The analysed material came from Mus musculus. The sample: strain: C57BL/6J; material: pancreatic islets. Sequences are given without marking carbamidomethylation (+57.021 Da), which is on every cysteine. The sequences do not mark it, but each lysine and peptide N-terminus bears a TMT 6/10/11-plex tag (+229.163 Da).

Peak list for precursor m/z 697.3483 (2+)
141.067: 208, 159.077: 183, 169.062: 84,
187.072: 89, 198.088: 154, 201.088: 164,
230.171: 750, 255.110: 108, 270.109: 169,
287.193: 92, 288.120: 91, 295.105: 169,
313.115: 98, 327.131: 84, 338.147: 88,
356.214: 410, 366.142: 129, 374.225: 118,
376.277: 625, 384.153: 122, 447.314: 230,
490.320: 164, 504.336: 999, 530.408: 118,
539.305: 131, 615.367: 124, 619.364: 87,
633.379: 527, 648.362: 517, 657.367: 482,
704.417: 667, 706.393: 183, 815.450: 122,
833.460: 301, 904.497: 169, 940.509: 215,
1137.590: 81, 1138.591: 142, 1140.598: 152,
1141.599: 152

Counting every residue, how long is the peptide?
9 residues in total.

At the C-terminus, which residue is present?
Lysine [K].

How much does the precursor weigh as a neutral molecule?
Neutral mass = 2 × (m/z − 1.00728) = 1392.682 Da.

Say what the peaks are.
376.277: y1 | 490.320: y3 | 619.364: y4 | 706.393: y5 | 940.509: y7 | 287.193: b1 | 356.214: b2-98 | 648.362: precursor-98^2 | 230.171: cleaved tag

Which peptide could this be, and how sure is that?
GS[+79.9663]PHSEGGK (confident)

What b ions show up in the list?
b1.

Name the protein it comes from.
Nuclear receptor corepressor 2 (Ncor2, Q9WU42), residues 2151 to 2159.